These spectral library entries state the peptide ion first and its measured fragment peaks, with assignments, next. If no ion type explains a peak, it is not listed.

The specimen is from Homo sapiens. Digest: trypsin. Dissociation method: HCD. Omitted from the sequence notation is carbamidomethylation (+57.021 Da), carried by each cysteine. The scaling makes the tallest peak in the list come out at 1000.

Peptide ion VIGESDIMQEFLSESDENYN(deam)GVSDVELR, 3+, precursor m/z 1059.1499
(101.071,45) (imm(Q))
(102.055,48) (imm(E))
(104.053,54) (imm(M))
(120.081,1000) (imm(F))
(136.076,140) (imm(Y))
(175.119,224) (y1)
(185.165,52) (a2)
(199.072,53) (int ES-H2O)
(201.123,49) (int LS)
(213.160,46) (b2)
(217.082,45) (int ES)
(258.109,43) (int QE)
(288.203,135) (y2)
(417.245,141) (y3)
(516.314,111) (y4)
(631.344,40) (y5)
(714.363,97) (b7)
(718.373,323) (y6)
(874.465,211) (y8)
(973.465,42) (b9)
(1102.509,46) (b10)
(1152.552,138) (y10)
(1249.571,99) (b11)
(1266.590,51) (y11)
(1362.653,42) (b12)
Est. probability: 0.99

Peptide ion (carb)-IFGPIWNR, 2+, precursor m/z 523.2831
(183.149,80) (int PI-CO)
(205.096,24) (int FG)
(211.143,31) (int PI)
(268.164,10) (int GPI)
(272.134,19) (y2-NH3)
(289.161,54) (y2)
(302.149,26) (int FGP)
(304.164,176) (b2)
(343.192,270) (y5(2+))
(361.185,59) (b3)
(371.702,76) (y6(2+))
(445.237,22) (y7(2+))
(458.216,26) (y3-NH3)
(475.240,247) (y3)
(588.324,105) (y4)
(668.351,11) (y5-NH3)
(685.376,582) (y5)
(725.370,42) (y6-NH3)
(742.397,860) (y6)
(872.434,37) (y7-NH3)
(889.464,1000) (y7)
Est. probability: 0.99

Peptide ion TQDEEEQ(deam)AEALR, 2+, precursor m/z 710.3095
(175.119,188) (y1)
(212.101,56) (b2-H2O)
(230.113,410) (b2)
(244.092,56) (int QD)
(245.076,33) (int DE)
(288.201,101) (y2)
(314.169,46) (int EAL)
(327.129,37) (b3-H2O)
(345.137,146) (b3)
(359.240,217) (y3)
(488.278,144) (y4)
(559.321,228) (y5)
(688.360,244) (y6)
(701.314,35) (prec-H2O(2+))
(817.402,388) (y7)
(946.447,450) (y8)
(1057.474,125) (y9-H2O)
(1075.490,376) (y9)
(1172.495,48) (y10-H2O)
(1173.488,51) (y10-NH3)
(1190.518,1000) (y10)
(1301.530,40) (y11-NH3)
Est. probability: 0.90

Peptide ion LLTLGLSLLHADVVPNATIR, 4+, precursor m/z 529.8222
(175.120,163) (y1)
(184.110,14) (int PN-CO)
(187.146,426) (int LT-CO)
(197.131,25) (int VP)
(199.182,554) (a2)
(212.105,251) (int PN)
(215.141,131) (int LT)
(227.177,295) (b2)
(258.147,21) (int GLS)
(272.162,32) (int TLG)
(283.142,48) (int PNA)
(288.206,108) (y2)
(310.215,153) (b3-H2O)
(324.133,28) (int HAD)
(328.224,146) (b3)
(336.198,107) (y6(2+))
(389.254,242) (y3)
(460.292,482) (y4)
(480.322,27) (b5-H2O)
(557.309,98) (y5-NH3)
(574.334,384) (y5)
(653.381,49) (y6-H2O)
(654.364,215) (y6-NH3)
(671.389,1000) (y6)
(984.557,31) (y9)
(1055.587,29) (y10)
(1247.750,106) (b12)
(1346.808,95) (b13)
Est. probability: 0.99

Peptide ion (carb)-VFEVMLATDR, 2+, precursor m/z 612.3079
(249.123,119) (int FE-CO)
(277.118,449) (int FE)
(290.149,440) (b2)
(376.185,199) (int FEV)
(391.193,262) (y3)
(419.191,635) (b3)
(462.229,440) (y4)
(518.261,364) (b4)
(575.314,472) (y5)
(649.298,52) (b5)
(706.354,1000) (y6)
(805.421,622) (y7)
(934.464,425) (b8)
(1081.530,439) (y9)
Est. probability: 0.99